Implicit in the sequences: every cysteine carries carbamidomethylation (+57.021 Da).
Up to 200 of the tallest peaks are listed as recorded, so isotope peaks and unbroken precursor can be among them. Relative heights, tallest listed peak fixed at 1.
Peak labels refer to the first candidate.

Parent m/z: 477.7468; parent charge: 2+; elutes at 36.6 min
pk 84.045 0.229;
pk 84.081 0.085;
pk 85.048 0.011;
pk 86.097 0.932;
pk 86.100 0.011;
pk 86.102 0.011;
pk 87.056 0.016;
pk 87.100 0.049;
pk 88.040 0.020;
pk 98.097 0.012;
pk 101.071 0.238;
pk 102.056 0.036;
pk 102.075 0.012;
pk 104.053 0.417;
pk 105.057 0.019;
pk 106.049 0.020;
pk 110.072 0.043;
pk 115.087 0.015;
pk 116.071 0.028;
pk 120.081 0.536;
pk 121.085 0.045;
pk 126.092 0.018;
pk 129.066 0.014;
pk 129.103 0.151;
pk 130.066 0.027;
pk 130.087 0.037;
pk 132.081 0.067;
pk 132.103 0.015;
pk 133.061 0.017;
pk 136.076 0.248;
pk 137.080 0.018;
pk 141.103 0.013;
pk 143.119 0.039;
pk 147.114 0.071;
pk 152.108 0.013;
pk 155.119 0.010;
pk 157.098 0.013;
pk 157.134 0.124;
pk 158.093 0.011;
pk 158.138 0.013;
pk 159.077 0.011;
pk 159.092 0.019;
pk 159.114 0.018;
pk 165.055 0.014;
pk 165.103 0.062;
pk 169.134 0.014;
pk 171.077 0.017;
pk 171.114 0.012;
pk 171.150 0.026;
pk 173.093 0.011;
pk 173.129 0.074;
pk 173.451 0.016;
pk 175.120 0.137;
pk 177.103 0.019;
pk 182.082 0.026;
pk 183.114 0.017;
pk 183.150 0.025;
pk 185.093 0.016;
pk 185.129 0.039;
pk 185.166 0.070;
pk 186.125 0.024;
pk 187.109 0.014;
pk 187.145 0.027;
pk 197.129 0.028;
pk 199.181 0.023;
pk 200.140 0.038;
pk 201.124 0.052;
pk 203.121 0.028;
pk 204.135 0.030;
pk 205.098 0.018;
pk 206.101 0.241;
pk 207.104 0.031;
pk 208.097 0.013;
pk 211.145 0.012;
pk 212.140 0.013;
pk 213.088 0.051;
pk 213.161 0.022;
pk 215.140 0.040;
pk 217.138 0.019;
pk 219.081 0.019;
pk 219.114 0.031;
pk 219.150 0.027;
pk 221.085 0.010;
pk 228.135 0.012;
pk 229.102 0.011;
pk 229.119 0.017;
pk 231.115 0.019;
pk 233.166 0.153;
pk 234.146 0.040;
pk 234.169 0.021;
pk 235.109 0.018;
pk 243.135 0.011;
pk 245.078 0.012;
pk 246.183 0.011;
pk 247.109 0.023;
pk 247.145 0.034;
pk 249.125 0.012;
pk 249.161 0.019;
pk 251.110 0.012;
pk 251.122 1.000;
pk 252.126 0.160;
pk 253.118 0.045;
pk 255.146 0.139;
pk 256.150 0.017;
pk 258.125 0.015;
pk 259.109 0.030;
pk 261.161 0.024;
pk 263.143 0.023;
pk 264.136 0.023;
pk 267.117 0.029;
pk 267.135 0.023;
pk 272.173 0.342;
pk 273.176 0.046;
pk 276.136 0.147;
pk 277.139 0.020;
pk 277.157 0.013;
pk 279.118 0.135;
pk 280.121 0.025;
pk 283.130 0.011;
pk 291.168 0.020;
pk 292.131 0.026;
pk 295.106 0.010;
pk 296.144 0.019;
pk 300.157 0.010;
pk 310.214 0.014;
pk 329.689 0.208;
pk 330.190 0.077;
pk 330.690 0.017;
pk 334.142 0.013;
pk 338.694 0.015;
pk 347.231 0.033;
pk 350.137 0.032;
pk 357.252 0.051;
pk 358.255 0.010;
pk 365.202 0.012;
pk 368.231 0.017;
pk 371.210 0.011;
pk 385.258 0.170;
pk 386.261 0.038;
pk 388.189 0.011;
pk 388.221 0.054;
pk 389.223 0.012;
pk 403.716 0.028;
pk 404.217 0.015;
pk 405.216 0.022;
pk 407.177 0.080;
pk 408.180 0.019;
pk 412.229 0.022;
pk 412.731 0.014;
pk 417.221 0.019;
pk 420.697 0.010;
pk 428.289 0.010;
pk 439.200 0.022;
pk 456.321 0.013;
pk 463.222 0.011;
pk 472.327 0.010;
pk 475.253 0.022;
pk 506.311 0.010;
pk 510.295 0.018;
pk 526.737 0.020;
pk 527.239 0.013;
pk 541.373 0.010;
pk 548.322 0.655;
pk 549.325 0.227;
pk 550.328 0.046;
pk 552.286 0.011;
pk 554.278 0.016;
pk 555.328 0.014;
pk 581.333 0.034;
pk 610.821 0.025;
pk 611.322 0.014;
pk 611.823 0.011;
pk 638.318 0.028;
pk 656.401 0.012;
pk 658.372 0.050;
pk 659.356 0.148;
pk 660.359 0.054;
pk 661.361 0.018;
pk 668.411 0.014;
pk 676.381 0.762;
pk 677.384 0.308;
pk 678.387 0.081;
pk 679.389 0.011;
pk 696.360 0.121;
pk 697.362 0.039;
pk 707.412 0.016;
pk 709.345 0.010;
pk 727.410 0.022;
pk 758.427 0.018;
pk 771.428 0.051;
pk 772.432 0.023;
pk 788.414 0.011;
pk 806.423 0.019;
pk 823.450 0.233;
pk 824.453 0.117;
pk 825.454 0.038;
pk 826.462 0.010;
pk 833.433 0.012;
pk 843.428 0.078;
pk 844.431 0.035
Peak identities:
| m/z | ion |
|---|---|
| 175.12 | y1 |
| 272.17 | y2 |
| 385.26 | y3 |
| 548.32 | y4 |
| 676.38 | y5 |
| 338.69 | y5^2 |
| 823.45 | y6 |
| 412.23 | y6^2 |
| 279.12 | b2 |
| 407.18 | b3 |
| 158.09 | y1-NH3 |
| 255.15 | y2-NH3 |
| 368.23 | y3-NH3 |
| 659.36 | y5-NH3 |
| 806.42 | y6-NH3 |
| 403.72 | y6-NH3^2 |
| 251.12 | a2 |
| 183.15 | LP-CO internal |
| 211.15 | LP internal |
| 249.16 | YL-CO internal |
| 264.14 | QY-CO internal |
| 276.14 | FQ internal |
| 277.16 | YL internal |
| 292.13 | QY internal |
| 405.22 | QYL internal |
| 439.20 | FQY internal |
| 552.29 | FQYL internal |
| 84.05 | imm. Q-NH3 |
| 86.10 | imm. L/I |
| 101.07 | imm. Q |
| 104.05 | imm. M |
| 120.08 | imm. F |
| 136.08 | imm. Y |
| 85.05 | imm. Q-NH3 M+1 |
| 102.08 | imm. Q M+1 |
| 105.06 | imm. M M+1 |
| 121.09 | imm. F M+1 |
| 137.08 | imm. Y M+1 |
| 252.13 | a2 M+1 |
| 256.15 | y2-NH3 M+1 |
| 273.18 | y2 M+1 |
| 277.14 | FQ internal M+1 |
| 280.12 | b2 M+1 |
| 386.26 | y3 M+1 |
| 404.22 | y6-NH3^2 M+1 |
| 408.18 | b3 M+1 |
| 412.73 | y6^2 M+1 |
| 549.33 | y4 M+1 |
| 550.33 | y4 M+2 |
| 660.36 | y5-NH3 M+1 |
| 661.36 | y5-NH3 M+2 |
| 677.38 | y5 M+1 |
| 678.39 | y5 M+2 |
| 679.39 | y5 M+3 |
| 824.45 | y6 M+1 |
| 825.45 | y6 M+2 |
| 826.46 | y6 M+3 |
What it could be:
1) MFQYLPR 0.99
Mods: none
Calculated mass: 953.4793 Da
Bond coverage: 6 of 6

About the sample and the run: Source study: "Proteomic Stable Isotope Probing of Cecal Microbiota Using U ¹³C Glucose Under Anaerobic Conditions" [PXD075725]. The sample: organism: mouse cecal microbiota; treatment: 100% U-13C glucose labelling; medium: deoxygenated M9 medium with 0.3 g/L sodium thioglycolate; setting: anaerobic incubation. The sample was digested using trypsin. Recorded with HCD fragmentation (instrument: Orbitrap Fusion Lumos).